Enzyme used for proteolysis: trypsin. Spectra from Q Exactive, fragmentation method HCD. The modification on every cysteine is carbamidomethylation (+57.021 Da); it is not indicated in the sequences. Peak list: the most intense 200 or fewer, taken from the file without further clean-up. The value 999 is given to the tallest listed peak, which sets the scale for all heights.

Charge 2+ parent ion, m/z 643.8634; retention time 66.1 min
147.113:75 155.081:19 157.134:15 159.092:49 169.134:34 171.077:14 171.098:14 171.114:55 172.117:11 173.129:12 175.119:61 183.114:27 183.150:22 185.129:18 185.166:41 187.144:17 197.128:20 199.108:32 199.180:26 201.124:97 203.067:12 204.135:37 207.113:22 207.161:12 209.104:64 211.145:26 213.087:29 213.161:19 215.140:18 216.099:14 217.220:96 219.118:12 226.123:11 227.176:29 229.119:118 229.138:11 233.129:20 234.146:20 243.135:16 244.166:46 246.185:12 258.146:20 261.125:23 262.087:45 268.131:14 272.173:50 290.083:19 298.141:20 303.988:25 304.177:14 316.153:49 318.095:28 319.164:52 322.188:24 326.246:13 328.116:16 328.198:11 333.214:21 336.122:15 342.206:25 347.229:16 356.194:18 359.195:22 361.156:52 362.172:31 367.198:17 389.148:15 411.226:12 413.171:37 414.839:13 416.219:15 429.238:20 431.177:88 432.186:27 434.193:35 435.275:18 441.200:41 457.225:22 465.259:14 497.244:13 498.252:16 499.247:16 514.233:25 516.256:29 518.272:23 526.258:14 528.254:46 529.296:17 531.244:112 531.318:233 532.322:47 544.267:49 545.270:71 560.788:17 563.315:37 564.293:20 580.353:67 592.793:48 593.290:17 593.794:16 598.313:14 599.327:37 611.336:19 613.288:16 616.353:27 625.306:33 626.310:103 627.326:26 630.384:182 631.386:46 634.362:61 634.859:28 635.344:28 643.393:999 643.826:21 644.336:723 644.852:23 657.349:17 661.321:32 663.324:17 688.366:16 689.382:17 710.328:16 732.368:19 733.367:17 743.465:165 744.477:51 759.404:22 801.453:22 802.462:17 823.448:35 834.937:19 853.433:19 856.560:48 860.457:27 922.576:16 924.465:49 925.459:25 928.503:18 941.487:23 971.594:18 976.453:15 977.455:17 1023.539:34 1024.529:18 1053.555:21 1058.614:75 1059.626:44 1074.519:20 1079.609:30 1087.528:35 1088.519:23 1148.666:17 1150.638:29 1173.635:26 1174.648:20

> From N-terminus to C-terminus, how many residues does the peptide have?
Number of residues: 12.

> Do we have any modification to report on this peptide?
Modifications to report: none.

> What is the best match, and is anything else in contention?
LDSDLIVPTSVK
Conf.: 99%
Competing matches: n/a

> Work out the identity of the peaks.
147.113 [y1] | 201.124 [a2] | 229.119 [b2] | 246.185 [y2] | 298.141 [b3-H2O] | 316.153 [b3] | 318.095 [int. DSD] | 326.246 [int. LIV] | 333.214 [y3] | 342.206 [int. DLI] | 413.171 [b4-H2O] | 429.238 [int. SDLI] | 431.177 [b4] | 526.258 [b5-H2O] | 531.318 [y5] | 532.322 [y5+i] | 544.267 [b5] | 630.384 [y6] | 631.386 [y6+i] | 635.344 [parent-NH3²⁺] | 657.349 [b6] | 743.465 [y7] | 856.560 [y8] | 971.594 [y9] | 1023.539 [b10-H2O] | 1058.614 [y10] | 1059.626 [y10+i] | 1173.635 [y11] | 1174.648 [y11+i]

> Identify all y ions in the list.
y1, y2, y3, y5, y6, y7, y8, y9, y10 and y11.

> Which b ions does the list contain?
b2, b3, b4, b5 and b6.

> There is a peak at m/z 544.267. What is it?
For m/z 544.267, the assignment is b5: the first 5 residues (LDSDL), charge 1+.

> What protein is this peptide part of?
PH-interacting protein (PHIP, F1MPF7), residues 1706 to 1717.